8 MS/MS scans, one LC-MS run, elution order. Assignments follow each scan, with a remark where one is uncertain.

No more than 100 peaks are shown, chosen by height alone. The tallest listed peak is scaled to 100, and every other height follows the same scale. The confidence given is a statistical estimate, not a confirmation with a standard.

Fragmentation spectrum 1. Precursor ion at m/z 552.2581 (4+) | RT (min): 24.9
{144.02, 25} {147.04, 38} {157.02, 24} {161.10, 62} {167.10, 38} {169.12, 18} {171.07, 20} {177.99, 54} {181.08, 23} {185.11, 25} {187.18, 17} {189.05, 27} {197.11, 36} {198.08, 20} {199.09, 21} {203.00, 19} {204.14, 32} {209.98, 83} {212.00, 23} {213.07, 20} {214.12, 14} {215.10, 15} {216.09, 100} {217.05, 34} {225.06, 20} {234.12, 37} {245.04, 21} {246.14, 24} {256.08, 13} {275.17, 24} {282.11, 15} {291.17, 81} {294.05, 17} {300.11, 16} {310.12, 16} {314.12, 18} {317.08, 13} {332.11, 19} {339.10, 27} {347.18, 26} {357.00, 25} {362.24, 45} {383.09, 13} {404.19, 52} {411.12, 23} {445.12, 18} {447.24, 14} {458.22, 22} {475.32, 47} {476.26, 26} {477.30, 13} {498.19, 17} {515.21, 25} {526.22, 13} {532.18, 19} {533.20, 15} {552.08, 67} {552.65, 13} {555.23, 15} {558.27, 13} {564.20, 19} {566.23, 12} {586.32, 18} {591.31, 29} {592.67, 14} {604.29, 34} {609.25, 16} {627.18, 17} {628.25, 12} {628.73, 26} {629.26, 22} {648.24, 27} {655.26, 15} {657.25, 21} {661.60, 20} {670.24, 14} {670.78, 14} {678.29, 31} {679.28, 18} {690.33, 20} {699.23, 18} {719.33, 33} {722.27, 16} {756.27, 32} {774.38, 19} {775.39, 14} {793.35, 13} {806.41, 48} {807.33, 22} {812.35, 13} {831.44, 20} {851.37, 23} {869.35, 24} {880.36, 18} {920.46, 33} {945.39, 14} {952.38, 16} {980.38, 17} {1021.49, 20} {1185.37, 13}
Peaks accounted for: no ion series assigned
Proposed peptides: no reliable match
Neutral mass: 2205.003 Da

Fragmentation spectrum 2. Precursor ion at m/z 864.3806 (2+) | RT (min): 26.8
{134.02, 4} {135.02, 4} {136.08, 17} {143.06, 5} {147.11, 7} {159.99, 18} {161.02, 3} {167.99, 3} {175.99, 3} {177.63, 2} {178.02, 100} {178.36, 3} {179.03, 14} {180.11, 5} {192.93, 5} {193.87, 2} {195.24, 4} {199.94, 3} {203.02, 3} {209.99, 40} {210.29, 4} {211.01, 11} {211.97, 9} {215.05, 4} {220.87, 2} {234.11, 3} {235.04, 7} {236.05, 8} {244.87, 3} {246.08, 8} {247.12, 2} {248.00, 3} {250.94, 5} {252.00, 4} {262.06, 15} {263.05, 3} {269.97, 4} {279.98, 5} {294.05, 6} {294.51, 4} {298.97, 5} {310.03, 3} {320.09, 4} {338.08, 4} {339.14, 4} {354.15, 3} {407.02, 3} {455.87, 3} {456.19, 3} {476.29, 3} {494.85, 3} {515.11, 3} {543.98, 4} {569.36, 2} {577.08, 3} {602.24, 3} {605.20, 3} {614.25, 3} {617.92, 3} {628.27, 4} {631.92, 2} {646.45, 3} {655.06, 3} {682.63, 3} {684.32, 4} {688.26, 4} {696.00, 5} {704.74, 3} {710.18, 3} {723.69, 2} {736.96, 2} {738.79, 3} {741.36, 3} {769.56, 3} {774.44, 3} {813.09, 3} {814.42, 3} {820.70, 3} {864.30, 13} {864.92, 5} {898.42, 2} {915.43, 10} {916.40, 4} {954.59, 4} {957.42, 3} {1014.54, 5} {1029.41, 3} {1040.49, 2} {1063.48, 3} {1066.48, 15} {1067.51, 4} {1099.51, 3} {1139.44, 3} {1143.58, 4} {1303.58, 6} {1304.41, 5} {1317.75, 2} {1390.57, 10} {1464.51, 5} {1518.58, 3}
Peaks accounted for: imm. Y = 136.08 | y12 = 1390.57 | y8 = 915.43 | y2 = 246.08 | y11 = 1303.58 | y9 = 1014.54 | b13-H2O = 1464.51 | y11 M+1 = 1304.41 | b3-H2O = 320.09 | y10 = 1143.58 | y8 M+1 = 916.40 | b3 = 338.08 | y7 = 814.42 | a3 = 310.03 | y8-NH3 = 898.42
Proposed peptides:
#1 SSYSC[+57.0215]EVTH[+57.0215]EGSTVK, probability 35%
#2 other, probability 65%
Neutral mass: 1726.747 Da

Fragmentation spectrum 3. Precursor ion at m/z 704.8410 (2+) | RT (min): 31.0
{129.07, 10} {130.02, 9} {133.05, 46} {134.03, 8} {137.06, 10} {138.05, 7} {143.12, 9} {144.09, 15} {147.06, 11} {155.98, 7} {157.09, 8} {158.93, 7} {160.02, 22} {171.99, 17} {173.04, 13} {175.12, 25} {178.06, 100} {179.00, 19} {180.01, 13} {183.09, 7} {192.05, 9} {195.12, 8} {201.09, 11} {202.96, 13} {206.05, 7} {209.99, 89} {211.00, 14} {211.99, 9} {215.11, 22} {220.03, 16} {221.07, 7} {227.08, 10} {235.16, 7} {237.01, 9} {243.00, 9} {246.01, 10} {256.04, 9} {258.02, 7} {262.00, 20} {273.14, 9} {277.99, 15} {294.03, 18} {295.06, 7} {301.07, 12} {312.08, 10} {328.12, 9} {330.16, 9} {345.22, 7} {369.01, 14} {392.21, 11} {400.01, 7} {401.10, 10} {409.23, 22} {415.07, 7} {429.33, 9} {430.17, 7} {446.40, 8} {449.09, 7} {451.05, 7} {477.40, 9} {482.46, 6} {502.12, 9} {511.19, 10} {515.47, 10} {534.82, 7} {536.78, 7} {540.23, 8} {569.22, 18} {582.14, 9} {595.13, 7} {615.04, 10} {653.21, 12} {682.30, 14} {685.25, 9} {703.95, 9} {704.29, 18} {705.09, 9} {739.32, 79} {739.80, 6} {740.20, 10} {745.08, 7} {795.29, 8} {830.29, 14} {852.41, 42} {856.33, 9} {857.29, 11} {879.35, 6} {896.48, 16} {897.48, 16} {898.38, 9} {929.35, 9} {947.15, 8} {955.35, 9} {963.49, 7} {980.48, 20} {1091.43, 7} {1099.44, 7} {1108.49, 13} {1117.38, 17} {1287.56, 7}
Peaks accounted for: y6 = 739.32 | y7 = 852.41 | y1 = 175.12 | y3 = 409.23 | y8 = 980.48 | y4 = 569.22 | b2 = 171.99 | a2 = 144.09 | y5 = 682.30 | y9 = 1108.49 | b3 = 301.07 | b6-NH3 = 653.21 | y3-NH3 = 392.21 | y2 = 312.08 | a4 = 401.10 | a3 = 273.14 | y1-H2O = 157.09 | b5-NH3 = 540.23 | y8-NH3 = 963.49 | y9-NH3 = 1091.43
Proposed peptides:
#1 [+57.0215]-GGEQQLGLC[+57.0215]PHR, probability 65%
#2 other, probability 35%
Neutral mass: 1407.667 Da

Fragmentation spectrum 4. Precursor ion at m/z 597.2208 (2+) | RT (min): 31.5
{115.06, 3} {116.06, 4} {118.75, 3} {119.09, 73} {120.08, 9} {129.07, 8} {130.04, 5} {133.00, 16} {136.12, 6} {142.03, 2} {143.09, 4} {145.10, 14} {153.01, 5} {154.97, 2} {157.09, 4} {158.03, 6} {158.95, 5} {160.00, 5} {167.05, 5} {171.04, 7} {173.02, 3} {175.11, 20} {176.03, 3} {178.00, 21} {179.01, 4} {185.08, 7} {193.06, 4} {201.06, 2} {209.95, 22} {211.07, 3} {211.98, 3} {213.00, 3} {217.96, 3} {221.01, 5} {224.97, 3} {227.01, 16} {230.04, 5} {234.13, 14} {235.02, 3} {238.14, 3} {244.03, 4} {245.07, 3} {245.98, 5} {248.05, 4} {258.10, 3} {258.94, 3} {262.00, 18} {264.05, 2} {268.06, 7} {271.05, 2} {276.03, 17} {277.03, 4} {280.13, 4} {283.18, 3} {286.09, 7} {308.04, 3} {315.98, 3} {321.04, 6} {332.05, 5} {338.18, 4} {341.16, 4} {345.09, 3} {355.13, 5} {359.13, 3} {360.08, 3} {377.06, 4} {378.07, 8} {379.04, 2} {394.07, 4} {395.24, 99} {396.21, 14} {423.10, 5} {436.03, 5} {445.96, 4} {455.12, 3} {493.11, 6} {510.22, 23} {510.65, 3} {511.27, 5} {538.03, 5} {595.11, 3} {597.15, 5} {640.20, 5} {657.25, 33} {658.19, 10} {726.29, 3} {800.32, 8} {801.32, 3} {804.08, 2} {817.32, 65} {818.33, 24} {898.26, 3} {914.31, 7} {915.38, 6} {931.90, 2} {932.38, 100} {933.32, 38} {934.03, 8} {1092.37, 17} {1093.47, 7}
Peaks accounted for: y7 = 932.38 | y3 = 395.24 | y6 = 817.32 | y7 M+1 = 933.32 | y5 = 657.25 | y6 M+1 = 818.33 | y4 = 510.22 | y1 = 175.11 | b2 = 262.00 | y8 = 1092.37 | y3 M+1 = 396.21 | a2 = 234.13 | y5 M+1 = 658.19 | imm. F = 120.08 | y6-NH3 = 800.32 | y8 M+1 = 1093.47 | y7-H2O = 914.31 | imm. Y = 136.12 | b3 = 377.06 | y1-H2O = 157.09 | b2-H2O = 244.03 | y2 = 338.18 | b3-H2O = 359.13 | y6-NH3 M+1 = 801.32
Proposed peptides:
#1 TC[+57.0215]DC[+57.0215]FDGYR, probability 99%
Modified residues: carbamidomethylation on C2 and carbamidomethylation on C4
Share of listed intensity explained: 54%
Bond coverage: 8 of 8
Neutral mass: 1192.427 Da
Cleavage: one end was not made by the enzyme

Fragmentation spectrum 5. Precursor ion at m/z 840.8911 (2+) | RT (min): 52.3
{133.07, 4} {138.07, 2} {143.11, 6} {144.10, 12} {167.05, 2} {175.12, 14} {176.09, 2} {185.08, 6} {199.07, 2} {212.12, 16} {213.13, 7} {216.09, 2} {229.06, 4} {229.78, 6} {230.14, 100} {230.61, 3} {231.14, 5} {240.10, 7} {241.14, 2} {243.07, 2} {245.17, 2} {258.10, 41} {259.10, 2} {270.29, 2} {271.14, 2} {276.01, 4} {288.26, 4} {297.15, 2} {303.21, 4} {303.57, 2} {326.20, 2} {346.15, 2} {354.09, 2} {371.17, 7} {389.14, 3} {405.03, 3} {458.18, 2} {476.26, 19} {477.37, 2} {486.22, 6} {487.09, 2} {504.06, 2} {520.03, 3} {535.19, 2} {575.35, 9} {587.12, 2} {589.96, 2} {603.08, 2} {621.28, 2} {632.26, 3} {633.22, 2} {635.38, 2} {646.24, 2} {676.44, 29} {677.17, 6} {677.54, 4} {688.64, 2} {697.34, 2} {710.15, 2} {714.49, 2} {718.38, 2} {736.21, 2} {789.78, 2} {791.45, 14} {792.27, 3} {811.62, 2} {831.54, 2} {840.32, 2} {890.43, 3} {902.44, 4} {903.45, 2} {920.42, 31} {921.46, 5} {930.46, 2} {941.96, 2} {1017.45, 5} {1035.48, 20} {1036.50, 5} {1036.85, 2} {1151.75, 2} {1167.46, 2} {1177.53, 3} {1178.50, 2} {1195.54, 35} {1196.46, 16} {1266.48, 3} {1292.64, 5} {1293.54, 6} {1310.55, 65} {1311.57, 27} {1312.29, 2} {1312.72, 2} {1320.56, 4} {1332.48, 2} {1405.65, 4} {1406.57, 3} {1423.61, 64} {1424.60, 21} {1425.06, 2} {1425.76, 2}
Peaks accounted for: a2 = 230.14 | y11 = 1310.55 | y12 = 1423.61 | b2 = 258.10 | y10 = 1195.54 | y8 = 920.42 | y6 = 676.44 | y11 M+1 = 1311.57 | y12 M+1 = 1424.60 | y9 = 1035.48 | y4 = 476.26 | y10 M+1 = 1196.46 | y1 = 175.12 | y7 = 791.45 | y5 = 575.35 | b2-H2O = 240.10 | y11-NH3 = 1293.54 | b4 = 486.22 | y9 M+1 = 1036.50 | y8 M+1 = 921.46 | y9-H2O = 1017.45 | y8-H2O = 902.44 | y12-H2O = 1405.65 | y2 = 288.26 | b7 = 890.43 | y3 = 389.14 | y7 M+1 = 792.27 | y4 M+1 = 477.37 | b4 M+1 = 487.09
Proposed peptides:
#1 [+57.0215]-SLLDC[+57.0215]DEDTVSTIR, probability 60%
#2 other, probability 40%
Neutral mass: 1679.768 Da

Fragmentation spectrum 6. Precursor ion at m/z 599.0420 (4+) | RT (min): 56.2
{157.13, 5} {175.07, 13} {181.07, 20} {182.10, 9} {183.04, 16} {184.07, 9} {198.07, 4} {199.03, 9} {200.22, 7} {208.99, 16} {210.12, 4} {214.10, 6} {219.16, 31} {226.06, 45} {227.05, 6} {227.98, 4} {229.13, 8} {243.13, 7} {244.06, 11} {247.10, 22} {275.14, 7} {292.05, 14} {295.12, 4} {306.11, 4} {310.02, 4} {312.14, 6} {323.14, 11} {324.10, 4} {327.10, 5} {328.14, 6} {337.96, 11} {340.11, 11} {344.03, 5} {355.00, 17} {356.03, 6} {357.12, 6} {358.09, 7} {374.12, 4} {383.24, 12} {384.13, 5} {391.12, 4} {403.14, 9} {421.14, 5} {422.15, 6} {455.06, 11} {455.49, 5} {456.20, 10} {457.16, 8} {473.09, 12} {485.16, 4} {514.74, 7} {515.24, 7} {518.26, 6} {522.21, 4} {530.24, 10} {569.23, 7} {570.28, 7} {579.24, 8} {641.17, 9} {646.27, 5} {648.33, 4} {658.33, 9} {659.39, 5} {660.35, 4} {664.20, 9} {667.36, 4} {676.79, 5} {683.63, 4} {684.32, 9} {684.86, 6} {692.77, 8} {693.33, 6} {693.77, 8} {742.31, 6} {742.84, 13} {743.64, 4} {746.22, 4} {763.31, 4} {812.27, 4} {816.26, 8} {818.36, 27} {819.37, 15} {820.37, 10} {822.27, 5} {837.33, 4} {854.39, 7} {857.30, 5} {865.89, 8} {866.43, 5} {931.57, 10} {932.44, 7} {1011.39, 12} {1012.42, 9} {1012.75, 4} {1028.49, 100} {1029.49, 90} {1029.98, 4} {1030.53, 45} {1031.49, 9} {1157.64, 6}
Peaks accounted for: y8 = 1028.49 | b2-H2O = 226.06 | y6 = 818.36 | y6 M+1 = 819.37 | y12^2 = 742.84 | y1 = 175.07 | y3 = 383.24 | y16^2 or y8-NH3 = 1011.39 | b2 = 244.06 | y4 = 530.24 | y7 = 931.57 | b5 = 664.20 | y5 = 658.33 | y11^2 = 692.77 | y14^2 = 865.89 | y13^2 = 816.26 | y8^2 = 514.74 | y2 = 312.14 | b5-H2O = 646.27 | y5 M+1 = 659.39 | y2-NH3 = 295.12 | b6 = 763.31
Proposed peptides:
#1 ENEYQVFVNNKPIC[+57.0215]QFAHR, probability 99%
Modified residues: carbamidomethylation on C14
Share of listed intensity explained: 33%
Bond coverage: 13 of 18
Neutral mass: 2392.139 Da
Cleavage: one end was not made by the enzyme

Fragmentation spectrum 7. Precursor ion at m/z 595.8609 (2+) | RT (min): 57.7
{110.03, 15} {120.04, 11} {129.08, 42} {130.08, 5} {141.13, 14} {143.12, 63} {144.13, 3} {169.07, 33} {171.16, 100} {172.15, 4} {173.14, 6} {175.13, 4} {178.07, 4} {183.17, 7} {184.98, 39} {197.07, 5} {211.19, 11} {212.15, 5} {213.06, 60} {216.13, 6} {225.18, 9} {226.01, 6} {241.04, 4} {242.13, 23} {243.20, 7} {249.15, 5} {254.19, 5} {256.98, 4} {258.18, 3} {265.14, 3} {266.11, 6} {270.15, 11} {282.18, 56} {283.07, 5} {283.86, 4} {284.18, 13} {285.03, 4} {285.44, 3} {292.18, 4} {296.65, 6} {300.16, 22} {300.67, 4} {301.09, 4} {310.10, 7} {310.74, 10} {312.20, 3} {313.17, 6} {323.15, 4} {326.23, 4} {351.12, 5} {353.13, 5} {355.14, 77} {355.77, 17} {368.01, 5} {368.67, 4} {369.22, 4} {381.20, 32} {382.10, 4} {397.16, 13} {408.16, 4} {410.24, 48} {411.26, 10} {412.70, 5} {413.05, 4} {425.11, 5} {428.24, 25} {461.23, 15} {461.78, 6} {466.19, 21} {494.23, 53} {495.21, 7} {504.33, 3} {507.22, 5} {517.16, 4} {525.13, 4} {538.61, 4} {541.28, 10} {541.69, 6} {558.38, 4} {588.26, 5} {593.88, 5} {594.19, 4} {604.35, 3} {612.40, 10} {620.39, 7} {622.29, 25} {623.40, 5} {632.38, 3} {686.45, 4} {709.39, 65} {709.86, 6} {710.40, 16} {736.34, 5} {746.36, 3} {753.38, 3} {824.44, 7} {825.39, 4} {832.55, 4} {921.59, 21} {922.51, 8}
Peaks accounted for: b2 = 171.16 | y7^2 = 355.14 | y7 = 709.39 | a2 = 143.12 | y3-H2O = 282.18 | y4-H2O = 410.24 | y4 = 428.24 | a7 = 622.29 | a3 = 242.13 | y3 = 300.16 | y9 = 921.59 | y9^2 = 461.23 | b3 = 270.15 | y6 = 612.40 | y5 = 541.28 | y9 M+1 = 922.51 | y8 = 824.44 | y8 M+1 = 825.39 | b7-H2O = 632.38
Proposed peptides:
#1 AVVPDPALKPLA, probability 99%
Modified residues: none
Share of listed intensity explained: 46%
Bond coverage: 8 of 11
Neutral mass: 1189.707 Da
Cleavage: one end was not made by the enzyme

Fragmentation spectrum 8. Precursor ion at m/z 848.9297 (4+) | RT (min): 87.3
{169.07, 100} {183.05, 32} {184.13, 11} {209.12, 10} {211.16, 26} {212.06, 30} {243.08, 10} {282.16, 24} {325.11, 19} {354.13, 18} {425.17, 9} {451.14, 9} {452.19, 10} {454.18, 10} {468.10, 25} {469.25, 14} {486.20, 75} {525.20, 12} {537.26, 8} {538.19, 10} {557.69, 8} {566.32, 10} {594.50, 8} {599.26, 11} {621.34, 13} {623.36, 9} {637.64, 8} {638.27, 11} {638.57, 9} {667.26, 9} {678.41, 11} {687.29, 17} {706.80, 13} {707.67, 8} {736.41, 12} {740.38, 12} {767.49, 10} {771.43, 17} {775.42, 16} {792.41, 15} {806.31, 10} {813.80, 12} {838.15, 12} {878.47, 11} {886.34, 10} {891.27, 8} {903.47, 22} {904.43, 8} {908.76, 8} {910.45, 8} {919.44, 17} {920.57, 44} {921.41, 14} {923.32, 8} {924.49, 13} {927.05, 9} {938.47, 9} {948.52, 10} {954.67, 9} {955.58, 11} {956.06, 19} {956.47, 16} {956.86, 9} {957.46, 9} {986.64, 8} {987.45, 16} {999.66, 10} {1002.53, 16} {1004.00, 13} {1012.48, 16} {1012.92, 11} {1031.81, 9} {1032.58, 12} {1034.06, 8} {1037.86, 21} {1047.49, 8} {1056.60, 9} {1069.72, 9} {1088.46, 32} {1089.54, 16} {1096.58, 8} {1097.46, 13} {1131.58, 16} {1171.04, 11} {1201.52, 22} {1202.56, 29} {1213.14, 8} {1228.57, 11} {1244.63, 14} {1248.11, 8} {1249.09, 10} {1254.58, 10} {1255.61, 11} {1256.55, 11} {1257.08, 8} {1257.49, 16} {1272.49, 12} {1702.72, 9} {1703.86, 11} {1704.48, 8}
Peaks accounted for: b2 = 169.07 | y4 = 486.20 | y10 = 1088.46 | b3 = 282.16 | y11 = 1201.52 | y7 = 771.43 | y10 M+1 = 1089.54 | y9 = 987.45 | y12 = 1272.49 | y5 = 599.26 | y8 = 886.34 | y12-H2O or b23^2 = 1254.58 | b10 = 1056.60 | b25^3 = 908.76
Proposed peptides:
#1 APLPNLEALHQVEIELSEHALTTDTAIHTDN, probability 99%
Modified residues: none
Share of listed intensity explained: 25%
Bond coverage: 12 of 30
Neutral mass: 3391.690 Da
Cleavage: one end was not made by the enzyme

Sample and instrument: Proteolysis was carried out with trypsin. The method of fragmentation was HCD. Fragments were measured at unit resolution, so match them within 0.5 m/z.